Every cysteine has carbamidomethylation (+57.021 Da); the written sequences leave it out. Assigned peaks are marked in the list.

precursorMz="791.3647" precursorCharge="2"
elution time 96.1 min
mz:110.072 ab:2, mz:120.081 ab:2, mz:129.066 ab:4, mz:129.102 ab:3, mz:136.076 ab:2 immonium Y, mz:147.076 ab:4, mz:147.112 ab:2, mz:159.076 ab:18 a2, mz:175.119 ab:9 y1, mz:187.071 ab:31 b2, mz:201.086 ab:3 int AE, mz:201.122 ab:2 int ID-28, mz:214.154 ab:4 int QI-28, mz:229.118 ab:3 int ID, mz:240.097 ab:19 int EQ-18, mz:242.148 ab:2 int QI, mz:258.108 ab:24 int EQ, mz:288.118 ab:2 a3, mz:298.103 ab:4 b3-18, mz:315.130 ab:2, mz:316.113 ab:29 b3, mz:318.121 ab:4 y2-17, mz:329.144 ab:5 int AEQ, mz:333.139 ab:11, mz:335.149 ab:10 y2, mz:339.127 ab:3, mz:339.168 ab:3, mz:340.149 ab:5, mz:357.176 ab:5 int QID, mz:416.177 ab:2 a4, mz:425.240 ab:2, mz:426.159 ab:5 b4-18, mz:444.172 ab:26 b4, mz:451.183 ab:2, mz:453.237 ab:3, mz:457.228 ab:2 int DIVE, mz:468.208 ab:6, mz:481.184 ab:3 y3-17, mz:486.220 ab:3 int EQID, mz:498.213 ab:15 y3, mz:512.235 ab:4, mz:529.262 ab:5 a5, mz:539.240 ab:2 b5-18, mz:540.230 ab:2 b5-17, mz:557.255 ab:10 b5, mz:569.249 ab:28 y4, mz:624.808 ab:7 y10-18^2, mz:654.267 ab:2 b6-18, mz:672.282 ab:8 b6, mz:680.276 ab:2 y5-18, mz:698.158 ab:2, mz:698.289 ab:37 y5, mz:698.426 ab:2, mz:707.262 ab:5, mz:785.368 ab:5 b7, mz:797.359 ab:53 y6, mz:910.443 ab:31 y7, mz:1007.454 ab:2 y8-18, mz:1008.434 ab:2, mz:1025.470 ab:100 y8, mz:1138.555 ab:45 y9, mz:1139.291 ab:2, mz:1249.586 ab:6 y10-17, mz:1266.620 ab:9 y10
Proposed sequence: DAEQIDIVEAYCR
Probability: 99%
Molecular formula: C66H104N18O25S
Monoisotopic mass: 1580.7141 Da
Bonds covered: 11 of 12
Protein's organism: Bacillus atrophaeus
Precursor neutral mass: 1580.715 Da
Residues whose order the peaks leave open: D1-A2

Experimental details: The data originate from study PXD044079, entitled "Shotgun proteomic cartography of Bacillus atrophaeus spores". Source species: Bacillus atrophaeus ATCC 9372. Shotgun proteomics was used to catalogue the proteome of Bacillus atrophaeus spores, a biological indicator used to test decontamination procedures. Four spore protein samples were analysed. Experimental condition: strain: ATCC 9372; material: spores; extract: SDS-PAGE single band, trypsin digest. The proteins were cleaved with trypsin. Spectra from Q Exactive HF.